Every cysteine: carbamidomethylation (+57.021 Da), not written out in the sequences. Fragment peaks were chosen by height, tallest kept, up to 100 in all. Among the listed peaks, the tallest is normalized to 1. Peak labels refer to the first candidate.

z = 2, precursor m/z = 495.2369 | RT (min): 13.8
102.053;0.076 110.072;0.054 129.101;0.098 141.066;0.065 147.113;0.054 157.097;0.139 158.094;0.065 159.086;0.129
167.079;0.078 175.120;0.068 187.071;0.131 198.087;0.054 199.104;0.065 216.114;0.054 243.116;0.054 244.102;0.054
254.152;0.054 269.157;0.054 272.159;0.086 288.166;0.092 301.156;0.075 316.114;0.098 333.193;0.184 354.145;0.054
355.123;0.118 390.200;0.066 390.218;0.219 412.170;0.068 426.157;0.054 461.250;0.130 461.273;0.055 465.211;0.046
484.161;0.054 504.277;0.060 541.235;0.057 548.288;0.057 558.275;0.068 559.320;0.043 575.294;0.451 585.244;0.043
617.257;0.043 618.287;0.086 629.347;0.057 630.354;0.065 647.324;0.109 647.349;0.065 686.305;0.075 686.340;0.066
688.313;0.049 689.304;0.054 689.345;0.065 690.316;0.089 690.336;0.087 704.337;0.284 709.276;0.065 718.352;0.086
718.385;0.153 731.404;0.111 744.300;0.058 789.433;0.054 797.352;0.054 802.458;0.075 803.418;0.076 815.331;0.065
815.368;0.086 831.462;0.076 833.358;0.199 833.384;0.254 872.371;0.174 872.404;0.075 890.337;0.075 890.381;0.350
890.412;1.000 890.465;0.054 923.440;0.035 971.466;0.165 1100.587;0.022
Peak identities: 129.10: a(2); 147.11: y(1); 157.10: b(2); 316.11: GEE internal; 333.19: y(2); 390.22: y(3); 461.25: y(4); 558.28: y(5)-NH3; 575.29: y(5); 704.34: y(6); 815.37: y(7)-H2O; 833.38: y(7); 872.40: y(8)-H2O; 890.41: y(8)
Putative peptide: VGEENAGWK
Estimated probability: 99%
Not ruled out: n/a
Explained intensity: 39% | Cleavages seen: 8 of 8 | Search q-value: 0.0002 | Neutral mass: 988.459 Da | Residues the ladder does not order: none

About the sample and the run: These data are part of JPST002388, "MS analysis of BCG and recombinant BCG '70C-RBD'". Experimental condition: organism: Mycobacterium bovis BCG; medium: Sauton medium; extract: SDS-PAGE gel band, in-gel trypsin digest. Proteins were proteolysed with trypsin. The experiment used TripleTOF 5600 as its mass spectrometer.